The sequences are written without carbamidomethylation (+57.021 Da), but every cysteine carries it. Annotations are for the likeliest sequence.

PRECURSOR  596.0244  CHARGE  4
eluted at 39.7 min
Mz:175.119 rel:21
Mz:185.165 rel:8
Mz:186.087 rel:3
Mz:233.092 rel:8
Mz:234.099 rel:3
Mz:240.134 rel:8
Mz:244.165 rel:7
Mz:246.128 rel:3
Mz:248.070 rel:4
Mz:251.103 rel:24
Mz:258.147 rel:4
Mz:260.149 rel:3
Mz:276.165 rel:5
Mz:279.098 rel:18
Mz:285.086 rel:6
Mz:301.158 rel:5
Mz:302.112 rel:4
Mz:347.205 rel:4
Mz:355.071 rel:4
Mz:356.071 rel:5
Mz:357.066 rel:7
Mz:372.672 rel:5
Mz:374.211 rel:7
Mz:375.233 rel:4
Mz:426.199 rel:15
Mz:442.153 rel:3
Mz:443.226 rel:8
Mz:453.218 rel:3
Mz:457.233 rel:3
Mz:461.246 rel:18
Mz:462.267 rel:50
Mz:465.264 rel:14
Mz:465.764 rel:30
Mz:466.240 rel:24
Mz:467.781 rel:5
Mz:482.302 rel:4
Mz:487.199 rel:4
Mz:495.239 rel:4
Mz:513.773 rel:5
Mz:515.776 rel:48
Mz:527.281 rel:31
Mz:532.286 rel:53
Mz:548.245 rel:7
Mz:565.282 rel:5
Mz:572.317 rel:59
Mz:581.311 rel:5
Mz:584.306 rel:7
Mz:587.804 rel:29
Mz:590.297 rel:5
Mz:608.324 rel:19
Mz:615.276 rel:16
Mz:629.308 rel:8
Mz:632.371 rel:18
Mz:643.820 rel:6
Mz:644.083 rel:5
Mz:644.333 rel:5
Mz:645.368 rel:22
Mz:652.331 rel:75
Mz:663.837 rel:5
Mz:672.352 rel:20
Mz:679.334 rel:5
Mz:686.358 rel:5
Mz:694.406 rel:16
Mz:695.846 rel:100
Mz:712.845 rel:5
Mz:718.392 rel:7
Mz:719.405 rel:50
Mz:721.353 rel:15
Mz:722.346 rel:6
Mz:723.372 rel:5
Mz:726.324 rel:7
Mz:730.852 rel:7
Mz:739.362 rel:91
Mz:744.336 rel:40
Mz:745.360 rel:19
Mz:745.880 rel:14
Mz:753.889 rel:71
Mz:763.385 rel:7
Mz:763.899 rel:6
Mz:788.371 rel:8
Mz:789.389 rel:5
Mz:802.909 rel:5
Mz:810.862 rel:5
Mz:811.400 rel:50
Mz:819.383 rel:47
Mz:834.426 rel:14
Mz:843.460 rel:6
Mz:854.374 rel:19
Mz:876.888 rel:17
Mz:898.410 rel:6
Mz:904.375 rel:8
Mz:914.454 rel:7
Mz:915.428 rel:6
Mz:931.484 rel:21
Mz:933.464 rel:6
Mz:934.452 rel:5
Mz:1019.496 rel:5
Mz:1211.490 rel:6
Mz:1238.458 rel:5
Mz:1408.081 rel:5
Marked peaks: 175.12 [y1+ +R], 276.17 [y2+ +T], 347.21 [y3+ +A], 461.25 [y4+ +N], 532.29 [y5+ +A], 931.48 [y8+ +RNE], 466.24 [y8++], 515.78 [y9++ +V], 572.32 [y10++ +L], 652.33 [y11++ +C], 695.85 [y12++ +S], 739.36 [y13++ +S], 819.38 [y14++ +C], 876.89 [y15++ +D], 258.15 [b2+ +KE], 443.23 [b4+ +GQ], 629.31 [b5+ +W], 744.34 [b6+ +D], 372.67 [b6++], 904.38 [b7+ +C], 1238.46 [b10+ +SSC], 914.45 [y8-NH3+], 457.23 [y8-H2O++], 643.82 [y11-NH3++], 730.85 [y13-NH3++], 810.86 [y14-NH3++], 240.13 [b2-H2O+], 426.20 [b4-NH3+], 726.32 [b6-H2O+], 487.20 [b8-H2O++], 186.09 [int. GQ], 248.07 [int. CS], 302.11 [int. WD]
Possible sequences:
* KEGQWDCSSCLVRNEANATR 0.99
Modifications: only the fixed ones; Monoisotopic mass: 2380.0648 Da; Precursor mass error: +1.5 ppm; Explained intensity: 48%; Source protein: E3 SUMO-protein ligase RanBP2 (RANBP2, P49792); Protein positions: 1543-1562; Measured neutral mass: 2380.068 Da; Order taken from the database: K1-E2, G3-Q4, R13-E15

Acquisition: The sample analysed here came from Homo sapiens. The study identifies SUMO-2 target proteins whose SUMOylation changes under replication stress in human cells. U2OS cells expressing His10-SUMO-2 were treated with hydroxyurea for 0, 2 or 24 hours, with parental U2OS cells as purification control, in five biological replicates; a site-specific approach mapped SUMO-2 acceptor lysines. Digestion: trypsin. Fragmentation method: HCD.